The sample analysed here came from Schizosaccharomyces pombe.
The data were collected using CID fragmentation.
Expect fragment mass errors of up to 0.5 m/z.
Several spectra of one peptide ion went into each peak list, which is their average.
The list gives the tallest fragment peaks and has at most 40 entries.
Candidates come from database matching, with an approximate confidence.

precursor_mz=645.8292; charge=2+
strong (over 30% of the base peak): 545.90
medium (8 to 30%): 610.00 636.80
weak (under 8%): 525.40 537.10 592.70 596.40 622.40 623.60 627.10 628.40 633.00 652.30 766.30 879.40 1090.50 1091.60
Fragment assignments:
545.90 → y9^2
596.40 → y10^2
622.40 → b6-NH3
636.80 → parent-H2O^2
766.30 → y6
1090.50 → y9
1091.60 → y9 M+1
Matches:
- VTPNLNPTC(cam)FK	0.99
Mods: carbamidomethylation on C9
Elemental formula: C57H91N15O17S
Calculated monoisotopic mass: 1289.6438 Da
Explained intensity: 83%
Cleavages seen: 3 of 10
Order not fixed by the main ion series: P3-L5, N6-K11